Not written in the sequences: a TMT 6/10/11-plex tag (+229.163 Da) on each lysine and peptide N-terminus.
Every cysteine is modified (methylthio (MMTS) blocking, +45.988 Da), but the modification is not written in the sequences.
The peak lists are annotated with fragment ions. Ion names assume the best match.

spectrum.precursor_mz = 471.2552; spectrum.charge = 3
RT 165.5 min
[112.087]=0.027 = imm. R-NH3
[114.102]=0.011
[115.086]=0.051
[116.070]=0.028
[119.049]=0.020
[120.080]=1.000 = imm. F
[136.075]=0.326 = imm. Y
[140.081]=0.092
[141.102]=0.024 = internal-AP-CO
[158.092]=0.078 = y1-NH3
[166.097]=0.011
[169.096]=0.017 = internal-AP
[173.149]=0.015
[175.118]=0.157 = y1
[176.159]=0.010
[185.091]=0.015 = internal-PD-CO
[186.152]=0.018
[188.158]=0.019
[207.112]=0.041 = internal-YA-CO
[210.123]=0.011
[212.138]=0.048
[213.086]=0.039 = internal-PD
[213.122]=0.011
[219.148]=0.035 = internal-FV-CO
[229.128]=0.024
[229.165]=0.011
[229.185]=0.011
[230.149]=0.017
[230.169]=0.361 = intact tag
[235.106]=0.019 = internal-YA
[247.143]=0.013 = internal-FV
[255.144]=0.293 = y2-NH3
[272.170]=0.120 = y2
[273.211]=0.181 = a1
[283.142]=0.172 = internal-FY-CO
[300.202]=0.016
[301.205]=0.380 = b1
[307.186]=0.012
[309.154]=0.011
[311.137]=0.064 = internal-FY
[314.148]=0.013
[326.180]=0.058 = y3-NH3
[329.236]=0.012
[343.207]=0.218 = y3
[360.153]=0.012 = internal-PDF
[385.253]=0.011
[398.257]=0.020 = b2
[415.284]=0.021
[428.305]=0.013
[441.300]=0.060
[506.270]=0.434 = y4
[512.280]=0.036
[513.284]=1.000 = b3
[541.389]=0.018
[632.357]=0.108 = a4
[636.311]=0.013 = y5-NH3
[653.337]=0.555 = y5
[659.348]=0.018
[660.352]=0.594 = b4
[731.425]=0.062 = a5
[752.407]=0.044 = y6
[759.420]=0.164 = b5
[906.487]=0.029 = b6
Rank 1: APDFVFYAPR (0.99)
Mods: only the fixed ones
Mass error: -4.3 ppm
Intensity explained: 91%
Precursor neutral mass: 1410.744 Da
Order not fixed by the main ion series: none

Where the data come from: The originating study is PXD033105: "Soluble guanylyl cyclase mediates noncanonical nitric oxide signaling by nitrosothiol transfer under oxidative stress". Species listed for the study: Mus musculus and Rattus norvegicus. Protease: trypsin. Instrument used: Q Exactive HF.